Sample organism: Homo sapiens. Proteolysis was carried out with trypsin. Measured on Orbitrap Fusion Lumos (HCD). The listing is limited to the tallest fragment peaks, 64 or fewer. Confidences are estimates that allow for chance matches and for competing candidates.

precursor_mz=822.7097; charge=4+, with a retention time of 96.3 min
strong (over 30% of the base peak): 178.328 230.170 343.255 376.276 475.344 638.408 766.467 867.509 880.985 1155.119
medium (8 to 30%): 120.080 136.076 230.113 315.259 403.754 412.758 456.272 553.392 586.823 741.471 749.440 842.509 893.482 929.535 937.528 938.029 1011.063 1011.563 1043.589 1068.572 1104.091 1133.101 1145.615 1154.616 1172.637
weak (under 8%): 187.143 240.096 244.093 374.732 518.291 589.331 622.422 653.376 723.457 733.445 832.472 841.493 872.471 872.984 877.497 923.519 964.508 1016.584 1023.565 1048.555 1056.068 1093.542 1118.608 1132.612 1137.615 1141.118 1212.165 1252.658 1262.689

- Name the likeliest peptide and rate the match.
  (tmt)-LPLSTTSNEAC(cam)K(tmt)LFDATLTQYVK(tmt)
Est. probability: 0.99

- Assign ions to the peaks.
  m/z 120.080: immonium F
m/z 136.076: immonium Y
m/z 230.113: int. TQ
m/z 230.170: whole tag
m/z 244.093: int. NE
m/z 315.259: a1
m/z 343.255: b1
m/z 376.276: y1
m/z 475.344: y2
m/z 553.392: b3
m/z 589.331: int. AC(cam)K(tmt)
m/z 638.408: y3
m/z 723.457: b5-H2O
m/z 733.445: int. K(tmt)LFD
m/z 741.471: b5
m/z 749.440: y4-NH3
m/z 766.467: y4
m/z 867.509: y5
m/z 872.471: b12-NH3^2
m/z 880.985: b12^2
m/z 937.528: b13^2
m/z 938.029: b13^2+i
m/z 1011.063: b14^2
m/z 1011.563: b14^2+i
m/z 1043.589: b8
m/z 1068.572: b15^2
m/z 1104.091: b16^2
m/z 1145.615: b17-H2O^2
m/z 1154.616: b17^2
m/z 1155.119: b17^2+i
m/z 1172.637: b9

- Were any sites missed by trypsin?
  1: after K12.

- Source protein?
  Tetratricopeptide repeat protein 38 (TTC38, Q5R3I4), residues 18 to 40.

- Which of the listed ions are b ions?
  b1, b3, b5, b8, b9, b12, b13, b14, b15, b16 and b17.

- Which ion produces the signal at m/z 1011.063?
  For m/z 1011.063, the assignment is b14^2: the first 14 residues (LPLSTTSNEACKLF), charge 2+.